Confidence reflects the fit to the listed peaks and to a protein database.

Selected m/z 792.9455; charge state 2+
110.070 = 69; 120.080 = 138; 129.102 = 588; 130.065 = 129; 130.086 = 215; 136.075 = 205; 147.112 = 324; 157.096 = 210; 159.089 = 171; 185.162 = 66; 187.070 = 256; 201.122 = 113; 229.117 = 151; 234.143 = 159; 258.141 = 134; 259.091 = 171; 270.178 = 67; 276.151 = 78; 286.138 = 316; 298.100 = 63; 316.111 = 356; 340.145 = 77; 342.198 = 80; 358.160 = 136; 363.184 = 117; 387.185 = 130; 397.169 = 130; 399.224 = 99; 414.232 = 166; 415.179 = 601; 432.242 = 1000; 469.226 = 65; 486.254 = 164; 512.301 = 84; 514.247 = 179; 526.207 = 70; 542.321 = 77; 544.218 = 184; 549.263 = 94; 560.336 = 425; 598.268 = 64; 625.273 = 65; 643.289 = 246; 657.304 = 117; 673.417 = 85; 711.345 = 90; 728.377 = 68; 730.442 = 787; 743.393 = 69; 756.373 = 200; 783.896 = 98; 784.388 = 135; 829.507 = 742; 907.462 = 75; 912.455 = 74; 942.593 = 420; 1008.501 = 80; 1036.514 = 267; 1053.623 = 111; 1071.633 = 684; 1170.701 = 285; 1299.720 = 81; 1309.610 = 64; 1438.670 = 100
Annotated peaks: 147.11 is y1 +K, 234.14 is y2 +S, 432.24 is y4 +PT, 560.34 is y5 +K, 673.42 is y6 +I, 730.44 is y7 +G, 829.51 is y8 +V, 942.59 is y9 +I, 1071.63 is y10 +E, 1170.70 is y11 +V, 157.10 is b2 +VG, 286.14 is b3 +E, 415.18 is b4 +E, 514.25 is b5 +V, 643.29 is b6 +E, 756.37 is b7 +I, 912.46 is b9 +VG, 130.09 is y1-NH3, 414.23 is y4-H2O, 542.32 is y5-H2O, 1053.62 is y10-H2O, 397.17 is b4-H2O, 625.27 is b6-H2O, 129.10 is a2, 258.14 is a3, 387.19 is a4, 486.25 is a5, 728.38 is a7, 187.07 is int GE, 201.12 is int EV-CO, 229.12 is int EV, 259.09 is int EE, 270.18 is int IVG, 298.10 is int GEE-H2O, 316.11 is int GEE, 340.15 is int EEV-H2O, 342.20 is int VEI, 358.16 is int EEV, 399.22 is int EIVG
Peptide call: VGEEVEIVGIKPTSK
Estimated probability: 99%
Mods: none
Elemental formula: C70H121N17O24
Precursor mass error: -0.4 ppm
Backbone bonds with an ion: 12 of 14
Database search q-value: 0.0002
Residues whose order the peaks leave open: V1-G2, P12-T13

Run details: The proteins had been digested by trypsin. The spectra come from Q Exactive Plus, and fragmentation was by HCD.